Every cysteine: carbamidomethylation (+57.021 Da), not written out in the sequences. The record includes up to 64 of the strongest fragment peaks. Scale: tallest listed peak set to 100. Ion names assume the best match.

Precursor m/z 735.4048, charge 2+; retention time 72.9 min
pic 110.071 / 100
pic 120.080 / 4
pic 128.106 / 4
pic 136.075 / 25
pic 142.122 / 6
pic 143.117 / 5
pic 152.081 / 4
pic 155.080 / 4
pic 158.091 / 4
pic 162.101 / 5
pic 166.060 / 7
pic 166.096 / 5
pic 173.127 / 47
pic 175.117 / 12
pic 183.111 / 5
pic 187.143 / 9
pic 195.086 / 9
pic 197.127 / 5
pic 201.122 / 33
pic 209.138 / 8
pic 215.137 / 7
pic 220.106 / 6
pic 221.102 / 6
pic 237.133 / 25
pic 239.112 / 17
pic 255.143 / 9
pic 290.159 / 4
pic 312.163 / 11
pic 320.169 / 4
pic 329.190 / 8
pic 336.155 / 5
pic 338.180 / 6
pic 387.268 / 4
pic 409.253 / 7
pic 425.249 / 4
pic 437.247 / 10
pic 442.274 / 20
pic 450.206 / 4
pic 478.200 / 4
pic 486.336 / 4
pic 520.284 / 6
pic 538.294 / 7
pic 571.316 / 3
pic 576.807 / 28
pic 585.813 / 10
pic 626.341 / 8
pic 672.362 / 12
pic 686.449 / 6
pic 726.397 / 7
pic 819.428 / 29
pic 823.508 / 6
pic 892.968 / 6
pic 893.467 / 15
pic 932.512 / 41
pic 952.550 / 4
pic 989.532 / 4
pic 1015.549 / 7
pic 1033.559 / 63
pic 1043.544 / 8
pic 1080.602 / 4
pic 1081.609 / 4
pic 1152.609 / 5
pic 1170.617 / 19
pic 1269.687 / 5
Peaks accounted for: 175.117 y1; 329.190 y3; 442.274 y4; 571.316 y5; 672.362 y6; 819.428 y7; 932.512 y8; 1033.559 y9; 1170.617 y10; 585.813 y10++; 1269.687 y11; 201.122 b2; 437.247 b4; 538.294 b5; 158.091 y1-NH3; 255.143 y2-NH3; 312.163 y3-NH3; 425.249 y4-NH3; 1015.549 y9-H2O; 1152.609 y10-H2O; 576.807 y10-H2O++; 626.341 y11-H2O++; 183.111 b2-H2O; 520.284 b5-H2O; 173.127 a2; 409.253 a4; 726.397 parent-H2O++; 155.080 int. GP; 209.138 int. VH-CO; 221.102 int. HT-H2O; 237.133 int. VH; 239.112 int. HT; 320.169 int. VHT-H2O; 338.180 int. VHT; 110.071 immonium H; 120.080 immonium F
Best match: SIVHTLFTEIGPR
Confidence in the match: secure, 99%
Competing matches: nothing close
Mods: none; Molecular formula: C67H108N18O19; Calculated monoisotopic mass: 1468.8038 Da; Intensity explained: 77%; Cleavages seen: 10 of 12; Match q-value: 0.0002; From protein: Large ribosomal subunit protein bL17 (rplQ, O86775); Position in protein: 74-86
Probably co-isolated: LTSGIEVTAYIPGEGHNLQEHSIVLVR [z=4] - 215.137 b2; 387.268 y3; 486.336 y4; 686.449 y6; 823.508 y7; 952.550 y8; 1080.602 y9

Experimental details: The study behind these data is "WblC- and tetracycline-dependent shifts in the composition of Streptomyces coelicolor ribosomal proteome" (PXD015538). This one is from Streptomyces coelicolor A3(2). YEME cultures treated with 0.25 µg/ml tetracycline for 2 h; 70S ribosomes purified by sucrose gradient, urea denatured, reduced, alkylated, trypsin digested, C18 cleaned; nanoLC C18 100 min gradient, Q Exactive HCD, label-free quantification in MaxQuant. Conditions of this sample: strain: A3(2); material: 70S ribosome fraction; genotype: wild type; treatment: untreated. Digest: trypsin. Mass spectrometer Q Exactive, fragmentation HCD.